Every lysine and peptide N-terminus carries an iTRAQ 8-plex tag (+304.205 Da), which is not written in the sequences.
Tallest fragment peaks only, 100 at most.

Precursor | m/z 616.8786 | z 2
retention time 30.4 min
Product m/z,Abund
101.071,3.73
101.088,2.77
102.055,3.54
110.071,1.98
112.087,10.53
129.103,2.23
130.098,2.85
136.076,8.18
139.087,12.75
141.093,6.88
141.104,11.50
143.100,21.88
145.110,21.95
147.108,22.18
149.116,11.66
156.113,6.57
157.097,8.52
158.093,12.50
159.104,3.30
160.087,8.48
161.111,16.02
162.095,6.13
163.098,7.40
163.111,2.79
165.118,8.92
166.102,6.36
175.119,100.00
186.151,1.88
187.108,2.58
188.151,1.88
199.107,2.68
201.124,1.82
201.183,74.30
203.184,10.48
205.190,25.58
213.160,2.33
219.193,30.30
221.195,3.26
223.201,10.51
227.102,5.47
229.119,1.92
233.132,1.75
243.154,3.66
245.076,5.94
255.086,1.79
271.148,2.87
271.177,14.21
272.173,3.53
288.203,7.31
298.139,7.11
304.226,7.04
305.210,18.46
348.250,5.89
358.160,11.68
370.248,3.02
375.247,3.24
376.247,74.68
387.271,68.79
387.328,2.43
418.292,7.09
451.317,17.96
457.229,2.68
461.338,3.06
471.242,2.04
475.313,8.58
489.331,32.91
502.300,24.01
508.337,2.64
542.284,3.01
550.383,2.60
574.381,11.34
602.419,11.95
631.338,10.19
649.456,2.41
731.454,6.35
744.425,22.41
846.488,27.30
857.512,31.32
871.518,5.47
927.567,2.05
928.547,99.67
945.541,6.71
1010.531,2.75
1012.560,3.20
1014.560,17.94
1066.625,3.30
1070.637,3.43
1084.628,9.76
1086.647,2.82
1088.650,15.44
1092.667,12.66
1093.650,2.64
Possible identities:
1. AIIEDVLR (0.99)
Calculated monoisotopic mass: 1231.7443 Da
Matched intensity: 44%
Backbone bonds with an ion: 7 of 7
Observed mass: 1231.743 Da
Residues the ladder does not order: none
Ions assigned: immonium E (102.055), immonium R-NH3 (112.087), y1-NH3 (158.093), y1 (175.119), y2-NH3 (271.177), y2 (288.203), whole tag (305.210), a1 (348.250), int(IED) (358.160), y3-NH3 (370.248), b1 (376.247), y3 (387.271), int(IEDV) (457.229), a2 (461.338), int(IIED) (471.242), b2 (489.331), y4 (502.300), b3 (602.419), y5 (631.338), b4 (731.454), y6 (744.425), b5 (846.488), y7 (857.512), b6 (945.541)

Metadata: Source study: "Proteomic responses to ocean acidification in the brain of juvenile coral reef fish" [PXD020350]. In terms of species, the sample is from Acanthochromis polyacanthus. Sample conditions: material: whole brain; time: juvenile, 5 weeks old; extract: protein, tryptic peptides, SCX fractionated; mixed channels: control and elevated CO2 (short-term, long-term, inter-generational) for sensitive and tolerant parental phenotypes. Digested with trypsin. The instrument used was Q Exactive HF.